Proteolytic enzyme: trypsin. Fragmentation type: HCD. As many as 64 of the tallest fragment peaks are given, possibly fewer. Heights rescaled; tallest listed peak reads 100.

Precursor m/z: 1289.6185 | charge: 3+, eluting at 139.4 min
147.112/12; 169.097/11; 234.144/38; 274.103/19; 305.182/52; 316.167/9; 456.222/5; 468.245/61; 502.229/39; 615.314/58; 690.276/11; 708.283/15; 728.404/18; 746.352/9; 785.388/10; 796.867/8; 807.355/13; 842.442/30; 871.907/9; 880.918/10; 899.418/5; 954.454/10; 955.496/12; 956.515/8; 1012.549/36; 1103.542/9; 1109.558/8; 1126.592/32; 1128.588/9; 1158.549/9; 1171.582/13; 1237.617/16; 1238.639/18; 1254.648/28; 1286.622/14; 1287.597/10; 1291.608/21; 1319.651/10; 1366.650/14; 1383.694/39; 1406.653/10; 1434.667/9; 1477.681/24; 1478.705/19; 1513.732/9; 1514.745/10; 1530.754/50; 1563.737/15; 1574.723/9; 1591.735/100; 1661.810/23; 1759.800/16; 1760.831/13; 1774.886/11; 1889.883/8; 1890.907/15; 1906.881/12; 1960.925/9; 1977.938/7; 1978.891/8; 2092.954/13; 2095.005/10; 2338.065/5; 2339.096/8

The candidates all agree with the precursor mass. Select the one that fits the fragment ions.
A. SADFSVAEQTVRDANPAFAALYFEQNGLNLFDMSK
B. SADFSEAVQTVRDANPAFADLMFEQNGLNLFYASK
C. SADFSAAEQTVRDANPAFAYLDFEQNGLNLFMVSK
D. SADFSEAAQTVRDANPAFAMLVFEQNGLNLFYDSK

Best fit: B
Matched b and y ions: 15 for A, 29 for B, 3 for C and 6 for D.

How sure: 0.99
Peak assignments: y1 at 147.11, internal PA at 169.10, y2 at 234.14, b3 at 274.10, y3 at 305.18, internal PAF at 316.17, y4 at 468.25, internal PAFAD at 502.23, y5 at 615.31, b7-H2O at 690.28, b7 at 708.28, y6 at 728.40, b8 at 807.36, y7 at 842.44, b17-NH3^2 at 871.91, y9 at 1012.55, b21^2 at 1103.54, y10-NH3 at 1109.56, y10 at 1126.59, y11-NH3 at 1237.62, y11 at 1254.65, b12 at 1291.61, y24^2 at 1366.65, y12 at 1383.69, b13 at 1406.65, b14 at 1477.68, y13-NH3 at 1513.73, y13-NH3 isotope at 1514.75, y13 at 1530.75, a15 at 1563.74, b15-NH3 at 1574.72, b15 at 1591.74, y14 at 1661.81, b17 at 1759.80, y15 at 1774.89, y16 at 1889.88, b18 at 1906.88, y17 at 1960.93, b19 at 1977.94, b20 at 2092.95